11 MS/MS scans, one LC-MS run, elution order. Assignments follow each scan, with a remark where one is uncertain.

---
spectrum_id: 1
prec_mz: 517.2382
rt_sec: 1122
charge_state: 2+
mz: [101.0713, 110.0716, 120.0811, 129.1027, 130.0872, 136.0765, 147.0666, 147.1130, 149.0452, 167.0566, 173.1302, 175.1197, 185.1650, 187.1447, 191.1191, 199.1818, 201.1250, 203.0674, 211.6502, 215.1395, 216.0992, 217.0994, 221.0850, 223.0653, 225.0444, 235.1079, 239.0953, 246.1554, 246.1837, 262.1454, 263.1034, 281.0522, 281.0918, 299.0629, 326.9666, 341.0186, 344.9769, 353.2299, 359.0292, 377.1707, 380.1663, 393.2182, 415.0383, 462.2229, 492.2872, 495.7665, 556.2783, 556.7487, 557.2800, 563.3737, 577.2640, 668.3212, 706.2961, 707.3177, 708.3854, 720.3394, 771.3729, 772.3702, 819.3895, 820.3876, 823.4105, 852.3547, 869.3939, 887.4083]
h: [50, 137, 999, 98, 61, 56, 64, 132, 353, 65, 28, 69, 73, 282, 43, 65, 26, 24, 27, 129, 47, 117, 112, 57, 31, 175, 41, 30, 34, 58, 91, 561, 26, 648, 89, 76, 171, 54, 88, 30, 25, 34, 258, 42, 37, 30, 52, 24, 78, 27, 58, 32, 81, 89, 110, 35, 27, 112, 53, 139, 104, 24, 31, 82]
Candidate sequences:
1. FDSQYM[+15.9949]VK (confidence 99%)
Theoretical neutral mass: 1032.4586 Da; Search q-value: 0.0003; Protein: ATP-dependent RNA helicase MSS116, mitochondrial (MSS116, P15424); Observed mass: 1032.462 Da
Marked peaks: 101.0713 imm(Q) | 120.0811 imm(F) | 129.1027 y1-H2O | 130.0872 y1-NH3 | 136.0765 imm(Y) | 147.1130 y1 | 235.1079 a2 | 246.1837 y2 | 263.1034 b2 | 393.2182 y3 | 556.2783 y4 | 771.3729 y6

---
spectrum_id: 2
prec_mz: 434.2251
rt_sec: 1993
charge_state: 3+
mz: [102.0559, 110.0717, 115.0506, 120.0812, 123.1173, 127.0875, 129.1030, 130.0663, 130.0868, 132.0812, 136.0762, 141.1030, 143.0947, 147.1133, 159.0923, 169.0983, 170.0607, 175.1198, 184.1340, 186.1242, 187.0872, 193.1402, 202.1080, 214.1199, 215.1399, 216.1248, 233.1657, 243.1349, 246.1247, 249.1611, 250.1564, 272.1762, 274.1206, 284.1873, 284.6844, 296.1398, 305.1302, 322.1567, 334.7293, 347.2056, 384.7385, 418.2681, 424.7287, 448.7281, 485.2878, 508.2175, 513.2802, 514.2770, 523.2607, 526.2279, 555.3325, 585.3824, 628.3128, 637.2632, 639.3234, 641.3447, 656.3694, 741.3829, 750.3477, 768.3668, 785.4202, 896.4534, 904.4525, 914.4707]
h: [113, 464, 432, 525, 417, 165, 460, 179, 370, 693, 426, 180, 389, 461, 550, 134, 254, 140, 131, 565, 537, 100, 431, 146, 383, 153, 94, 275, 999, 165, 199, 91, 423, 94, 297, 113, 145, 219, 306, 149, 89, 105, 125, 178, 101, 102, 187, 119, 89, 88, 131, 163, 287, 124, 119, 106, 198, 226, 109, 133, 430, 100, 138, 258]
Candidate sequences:
1. SWLEETHSAIK (confidence 99%)
Theoretical neutral mass: 1299.6459 Da; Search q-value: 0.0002; Protein: ATP-dependent RNA helicase MRH4, mitochondrial (MRH4, P53166); Observed mass: 1299.653 Da
Marked peaks: 102.0559 imm(E) | 110.0717 imm(H) | 129.1030 y1-H2O | 130.0868 y1-NH3 | 147.1133 y1 | 159.0923 imm(W) | 246.1247 a2 | 274.1206 b2 | 296.1398 int. HSA | 418.2681 y4 | 448.7281 y8-H2O 2+ | 514.2770 y9 2+ | 555.3325 y5 | 656.3694 y6 | 785.4202 y7 | 896.4534 y8-H2O | 914.4707 y8

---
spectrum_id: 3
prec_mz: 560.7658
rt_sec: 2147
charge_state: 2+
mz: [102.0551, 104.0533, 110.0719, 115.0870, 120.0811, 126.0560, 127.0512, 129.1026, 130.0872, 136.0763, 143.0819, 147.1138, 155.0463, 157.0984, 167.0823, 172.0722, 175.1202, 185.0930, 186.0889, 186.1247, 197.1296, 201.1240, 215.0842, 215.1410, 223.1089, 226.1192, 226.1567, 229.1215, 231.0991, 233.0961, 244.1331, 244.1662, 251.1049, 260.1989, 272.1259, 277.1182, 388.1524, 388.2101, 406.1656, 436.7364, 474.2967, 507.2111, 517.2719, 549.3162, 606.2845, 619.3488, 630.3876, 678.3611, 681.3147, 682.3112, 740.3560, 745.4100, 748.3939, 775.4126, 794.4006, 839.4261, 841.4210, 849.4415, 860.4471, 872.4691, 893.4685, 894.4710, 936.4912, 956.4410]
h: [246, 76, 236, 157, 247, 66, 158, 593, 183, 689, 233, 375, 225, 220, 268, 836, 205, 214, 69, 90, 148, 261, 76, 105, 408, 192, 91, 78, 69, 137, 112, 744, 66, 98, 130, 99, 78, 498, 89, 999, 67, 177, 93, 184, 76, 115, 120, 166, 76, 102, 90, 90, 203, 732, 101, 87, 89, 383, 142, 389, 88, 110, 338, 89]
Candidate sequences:
1. EMDDGVDVLK (confidence 90%)
Theoretical neutral mass: 1119.5118 Da; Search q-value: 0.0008; Protein: Isocitrate lyase (ICL1, P28240); Observed mass: 1119.517 Da
Marked peaks: 102.0551 a1 | 104.0533 imm(M) | 129.1026 y1-H2O | 130.0872 y1-NH3 | 147.1138 y1 | 233.0961 a2 | 260.1989 y2 | 474.2967 y4 | 630.3876 y6 | 745.4100 y7 | 860.4471 y8

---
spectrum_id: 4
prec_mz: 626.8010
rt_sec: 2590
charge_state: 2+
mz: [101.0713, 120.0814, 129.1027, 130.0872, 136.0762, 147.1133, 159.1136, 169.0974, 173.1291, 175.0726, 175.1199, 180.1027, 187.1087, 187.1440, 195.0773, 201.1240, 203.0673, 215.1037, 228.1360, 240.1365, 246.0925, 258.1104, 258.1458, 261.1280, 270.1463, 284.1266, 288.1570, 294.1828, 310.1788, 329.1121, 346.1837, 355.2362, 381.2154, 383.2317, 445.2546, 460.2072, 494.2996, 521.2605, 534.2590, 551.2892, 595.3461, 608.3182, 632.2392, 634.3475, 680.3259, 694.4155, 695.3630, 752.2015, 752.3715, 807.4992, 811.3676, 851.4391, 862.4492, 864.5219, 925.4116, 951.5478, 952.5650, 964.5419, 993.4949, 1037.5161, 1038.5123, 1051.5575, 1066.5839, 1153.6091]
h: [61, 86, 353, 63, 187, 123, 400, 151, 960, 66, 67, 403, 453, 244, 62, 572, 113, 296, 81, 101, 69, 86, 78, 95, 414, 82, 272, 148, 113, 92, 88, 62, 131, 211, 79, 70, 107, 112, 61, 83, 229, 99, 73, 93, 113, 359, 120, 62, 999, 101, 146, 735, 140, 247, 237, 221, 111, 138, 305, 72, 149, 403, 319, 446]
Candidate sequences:
1. VDINMEQEKF (confidence 90%)
Theoretical neutral mass: 1251.5805 Da; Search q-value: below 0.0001; Protein: Mitochondrial fusion and transport protein UGO1 (UGO1, Q03327); Observed mass: 1251.587 Da
Marked peaks: 101.0713 imm(Q) | 120.0814 imm(F) | 187.1087 a2 | 215.1037 b2 | 294.1828 y2 | 310.1788 b3-H2O | 534.2590 y4-NH3 | 551.2892 y4 | 680.3259 y5 | 811.3676 y6 | 925.4116 y7 | 1038.5123 y8

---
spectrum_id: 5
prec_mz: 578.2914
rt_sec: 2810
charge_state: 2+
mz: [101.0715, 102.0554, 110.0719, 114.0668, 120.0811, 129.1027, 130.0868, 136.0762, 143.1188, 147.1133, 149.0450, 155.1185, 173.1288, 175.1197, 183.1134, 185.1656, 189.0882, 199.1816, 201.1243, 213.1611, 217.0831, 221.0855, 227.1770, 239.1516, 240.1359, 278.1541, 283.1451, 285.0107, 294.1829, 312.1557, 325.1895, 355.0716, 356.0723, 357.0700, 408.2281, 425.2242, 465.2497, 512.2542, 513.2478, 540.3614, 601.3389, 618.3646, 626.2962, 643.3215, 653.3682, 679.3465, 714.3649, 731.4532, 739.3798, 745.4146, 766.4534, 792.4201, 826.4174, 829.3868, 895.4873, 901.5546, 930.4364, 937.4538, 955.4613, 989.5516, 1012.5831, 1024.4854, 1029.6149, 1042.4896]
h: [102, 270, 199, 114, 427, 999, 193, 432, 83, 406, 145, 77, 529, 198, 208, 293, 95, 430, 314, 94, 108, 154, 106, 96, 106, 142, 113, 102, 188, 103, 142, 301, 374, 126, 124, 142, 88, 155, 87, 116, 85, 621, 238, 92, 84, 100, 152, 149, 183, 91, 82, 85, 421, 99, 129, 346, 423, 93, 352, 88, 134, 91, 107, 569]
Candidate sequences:
1. LSESLNSFMK (confidence 99%)
Theoretical neutral mass: 1154.5642 Da; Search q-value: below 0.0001; Protein: Pyruvate dehydrogenase complex protein X component, mitochondrial (PDX1, P16451); Observed mass: 1154.568 Da
Marked peaks: 102.0554 imm(E) | 120.0811 imm(F) | 129.1027 y1-H2O | 130.0868 y1-NH3 | 147.1133 y1 | 173.1288 a2 | 183.1134 b2-H2O | 201.1243 b2 | 278.1541 y2 | 312.1557 b3-H2O | 425.2242 y3 | 512.2542 y4 | 626.2962 y5 | 739.3798 y6 | 826.4174 y7 | 937.4538 y8-H2O | 955.4613 y8 | 1024.4854 y9-H2O | 1042.4896 y9

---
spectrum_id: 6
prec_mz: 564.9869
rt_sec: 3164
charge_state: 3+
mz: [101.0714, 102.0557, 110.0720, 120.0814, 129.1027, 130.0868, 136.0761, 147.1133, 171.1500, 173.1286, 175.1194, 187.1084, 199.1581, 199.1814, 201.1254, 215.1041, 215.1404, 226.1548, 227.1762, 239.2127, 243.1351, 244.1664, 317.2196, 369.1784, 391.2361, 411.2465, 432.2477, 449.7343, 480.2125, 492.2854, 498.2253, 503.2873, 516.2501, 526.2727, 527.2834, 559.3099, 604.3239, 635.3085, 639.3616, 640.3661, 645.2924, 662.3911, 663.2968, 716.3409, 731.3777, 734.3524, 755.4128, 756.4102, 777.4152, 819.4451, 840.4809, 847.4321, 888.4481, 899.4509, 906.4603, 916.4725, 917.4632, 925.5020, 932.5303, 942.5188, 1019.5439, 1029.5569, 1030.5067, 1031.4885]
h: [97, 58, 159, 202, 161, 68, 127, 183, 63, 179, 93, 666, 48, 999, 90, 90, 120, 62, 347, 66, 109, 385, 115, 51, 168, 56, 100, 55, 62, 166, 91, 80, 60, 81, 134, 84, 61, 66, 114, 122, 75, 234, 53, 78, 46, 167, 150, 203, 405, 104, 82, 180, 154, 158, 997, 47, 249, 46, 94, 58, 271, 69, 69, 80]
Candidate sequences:
1. REQLLDVSLLDVHR (confidence 90%)
Theoretical neutral mass: 1691.9319 Da; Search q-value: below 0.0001; Protein: Presequence protease, mitochondrial (CYM1, P32898); Observed mass: 1691.939 Da
Marked peaks: 101.0714 imm(Q) | 102.0557 imm(E) | 110.0720 imm(H) | 175.1194 y1 | 411.2465 y3 | 526.2727 y4 | 527.2834 b4 | 559.3099 prec-NH3 3+ | 639.3616 y5 | 640.3661 b5 | 755.4128 b6

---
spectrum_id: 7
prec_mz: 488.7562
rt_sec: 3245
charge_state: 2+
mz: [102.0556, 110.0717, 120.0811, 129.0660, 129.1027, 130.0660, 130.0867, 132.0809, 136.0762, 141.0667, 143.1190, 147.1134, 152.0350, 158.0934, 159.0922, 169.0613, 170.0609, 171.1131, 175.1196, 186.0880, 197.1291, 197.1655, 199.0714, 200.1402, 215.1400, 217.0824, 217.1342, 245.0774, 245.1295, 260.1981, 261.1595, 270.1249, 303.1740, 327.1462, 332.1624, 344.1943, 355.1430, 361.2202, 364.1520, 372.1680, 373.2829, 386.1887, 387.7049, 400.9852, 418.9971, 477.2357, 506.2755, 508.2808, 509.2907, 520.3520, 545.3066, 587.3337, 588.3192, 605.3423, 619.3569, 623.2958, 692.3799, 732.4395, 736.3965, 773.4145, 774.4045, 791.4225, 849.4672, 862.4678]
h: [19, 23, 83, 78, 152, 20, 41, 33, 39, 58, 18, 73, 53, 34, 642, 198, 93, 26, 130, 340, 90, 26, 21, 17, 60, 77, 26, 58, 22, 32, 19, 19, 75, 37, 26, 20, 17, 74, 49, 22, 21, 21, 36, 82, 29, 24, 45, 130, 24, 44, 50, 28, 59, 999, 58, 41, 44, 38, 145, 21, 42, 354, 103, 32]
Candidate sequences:
1. GQWPFSVR (confidence 99%)
Theoretical neutral mass: 975.4926 Da; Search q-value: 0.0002; Protein: Mitochondrial ATPase complex subunit ATP10 (ATP10, P18496); Observed mass: 975.498 Da
Marked peaks: 120.0811 imm(F) | 158.0934 a2 | 159.0922 imm(W) | 169.0613 b2-NH3 | 175.1196 y1 | 186.0880 b2 | 217.1342 int. PF-CO | 245.1295 int. PF | 303.1740 y5 2+ | 332.1624 int. PFS | 344.1943 y3-NH3 | 355.1430 b3-NH3 | 361.2202 y3 | 372.1680 b3 | 387.7049 y6-NH3 2+ | 587.3337 y5-H2O | 588.3192 y5-NH3 | 605.3423 y5 | 773.4145 y6-H2O | 791.4225 y6

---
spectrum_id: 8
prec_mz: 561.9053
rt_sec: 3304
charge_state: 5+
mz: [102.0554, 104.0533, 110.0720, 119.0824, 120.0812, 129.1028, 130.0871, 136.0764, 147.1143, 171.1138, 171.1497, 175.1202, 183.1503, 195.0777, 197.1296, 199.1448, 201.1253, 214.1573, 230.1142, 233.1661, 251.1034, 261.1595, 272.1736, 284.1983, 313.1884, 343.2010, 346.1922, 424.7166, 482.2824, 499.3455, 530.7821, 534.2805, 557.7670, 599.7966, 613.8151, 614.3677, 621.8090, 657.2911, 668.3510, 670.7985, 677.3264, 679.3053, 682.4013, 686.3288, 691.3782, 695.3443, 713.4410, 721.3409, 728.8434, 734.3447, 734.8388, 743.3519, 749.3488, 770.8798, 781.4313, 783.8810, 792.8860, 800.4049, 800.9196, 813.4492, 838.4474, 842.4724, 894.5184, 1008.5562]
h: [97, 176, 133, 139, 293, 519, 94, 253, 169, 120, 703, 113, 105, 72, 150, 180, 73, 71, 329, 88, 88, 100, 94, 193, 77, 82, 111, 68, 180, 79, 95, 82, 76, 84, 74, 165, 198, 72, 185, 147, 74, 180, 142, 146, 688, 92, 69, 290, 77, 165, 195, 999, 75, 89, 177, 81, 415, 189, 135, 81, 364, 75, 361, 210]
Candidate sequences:
1. QILSHATDLVKPLAEESMEVDKVPR (confidence 90%)
Theoretical neutral mass: 2804.4742 Da; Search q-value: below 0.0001; Protein: Mitochondrial import inner membrane translocase subunit TIM54 (TIM54, P47045); Observed mass: 2804.490 Da
Marked peaks: 102.0554 imm(E) | 104.0533 imm(M) | 110.0720 imm(H) | 175.1202 y1 | 214.1573 a2 | 272.1736 y2 | 343.2010 int. VDK | 424.7166 b8-H2O 2+ | 499.3455 y4 | 530.7821 y9 2+ | 614.3677 y5 | 686.3288 y12-H2O 2+ | 695.3443 y12 2+ | 713.4410 y6 | 800.4049 y14 2+ | 842.4724 y7

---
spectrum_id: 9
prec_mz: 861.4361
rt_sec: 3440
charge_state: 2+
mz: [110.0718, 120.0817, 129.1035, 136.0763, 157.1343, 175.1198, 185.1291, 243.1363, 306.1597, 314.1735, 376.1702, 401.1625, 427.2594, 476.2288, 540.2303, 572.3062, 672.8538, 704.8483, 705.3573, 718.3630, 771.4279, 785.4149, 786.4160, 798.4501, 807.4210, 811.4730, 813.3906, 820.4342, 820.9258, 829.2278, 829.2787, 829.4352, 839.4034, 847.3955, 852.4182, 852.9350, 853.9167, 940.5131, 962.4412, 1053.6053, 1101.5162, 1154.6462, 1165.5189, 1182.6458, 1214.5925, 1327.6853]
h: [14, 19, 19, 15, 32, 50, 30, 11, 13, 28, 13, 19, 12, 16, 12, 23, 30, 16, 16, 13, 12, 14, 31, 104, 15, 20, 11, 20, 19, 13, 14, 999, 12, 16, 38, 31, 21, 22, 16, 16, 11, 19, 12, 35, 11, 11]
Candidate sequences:
1. AIEILRDEIEM[+15.9949]SMR (confidence 95%)
2. AIEILRDEIEMSM[+15.9949]R (confidence 5%)
Theoretical neutral mass: 1720.8488 Da; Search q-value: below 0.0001; Protein: L-lactate dehydrogenase (cytochrome) (CYB2, P00175); Observed mass: 1720.858 Da
Marked peaks under the best match: 157.1343 a2 | 175.1198 y1 | 185.1291 b2 | 306.1597 y2 | 314.1735 b3 | 376.1702 y3-NH3 | 427.2594 b4 | 476.2288 y4-CH4SO | 540.2303 y4 | 672.8538 y11-CH4SO 2+ | 704.8483 y11 2+ | 718.3630 y6-CH4SO | 811.4730 b7 | 829.4352 prec-CH4SO 2+ | 852.4182 prec-H2O 2+ | 852.9350 prec-NH3 2+ | 940.5131 b8 | 1053.6053 b9 | 1154.6462 a10 | 1165.5189 y9-NH3 | 1182.6458 b10

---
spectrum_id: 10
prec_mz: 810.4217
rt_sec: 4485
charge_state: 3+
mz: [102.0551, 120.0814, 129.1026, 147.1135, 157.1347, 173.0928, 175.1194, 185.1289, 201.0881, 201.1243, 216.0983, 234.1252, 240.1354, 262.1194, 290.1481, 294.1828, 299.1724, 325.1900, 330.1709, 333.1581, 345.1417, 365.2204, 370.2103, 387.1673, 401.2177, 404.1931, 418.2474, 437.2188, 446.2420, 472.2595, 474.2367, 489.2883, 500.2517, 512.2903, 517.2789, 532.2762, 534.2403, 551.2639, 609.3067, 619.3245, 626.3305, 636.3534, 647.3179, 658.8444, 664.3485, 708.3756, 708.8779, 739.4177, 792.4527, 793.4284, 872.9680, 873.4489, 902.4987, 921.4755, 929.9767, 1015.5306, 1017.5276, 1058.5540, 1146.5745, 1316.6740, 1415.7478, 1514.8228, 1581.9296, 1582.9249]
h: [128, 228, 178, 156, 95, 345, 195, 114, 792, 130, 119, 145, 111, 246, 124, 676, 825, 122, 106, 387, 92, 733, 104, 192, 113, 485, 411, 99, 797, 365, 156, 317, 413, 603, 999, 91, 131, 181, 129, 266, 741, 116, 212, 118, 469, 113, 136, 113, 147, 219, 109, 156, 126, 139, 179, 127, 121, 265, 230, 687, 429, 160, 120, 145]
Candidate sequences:
1. AELSGLNTEVVGIEDIEKLEDR (confidence 99%)
Theoretical neutral mass: 2428.2333 Da; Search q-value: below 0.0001; Protein: Small ribosomal subunit protein uS15m (MRPS28, P21771); Observed mass: 2428.243 Da
Marked peaks: 102.0551 imm(E) | 173.0928 a2 | 175.1194 y1 | 201.0881 b2 | 290.1481 y2 | 330.1709 int. ELS | 345.1417 int. NTE | 532.2762 y4 | 658.8444 y11 2+ | 708.3756 y12 2+ | 708.8779 y12 2+ 13C | 872.9680 y15 2+ | 902.4987 y7 | 921.4755 y16-NH3 2+ | 929.9767 y16 2+ | 1017.5276 y8 | 1058.5540 y19 2+ | 1146.5745 y9 | 1316.6740 y11 | 1415.7478 y12 | 1514.8228 y13

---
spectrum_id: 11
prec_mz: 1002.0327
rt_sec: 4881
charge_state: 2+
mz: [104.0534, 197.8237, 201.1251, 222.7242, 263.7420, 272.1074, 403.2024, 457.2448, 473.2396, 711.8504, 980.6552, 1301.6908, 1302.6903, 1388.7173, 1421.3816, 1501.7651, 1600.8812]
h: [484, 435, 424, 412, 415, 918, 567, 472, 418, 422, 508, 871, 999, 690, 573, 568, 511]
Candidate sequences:
1. ASMLVLSPDWESNSILIK (confidence 60%)
2. anything else (confidence 40%)
Observed mass: 2002.051 Da
Marked peaks: 104.0534 imm(M) | 201.1251 int. LS | 272.1074 b3-H2O | 403.2024 b4 | 1301.6908 y11 | 1302.6903 y11 13C | 1388.7173 y12 | 1501.7651 y13 | 1600.8812 y14

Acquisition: The sample comes from Saccharomyces cerevisiae. Digestion of the proteins employed trypsin. The fragmentation method was HCD.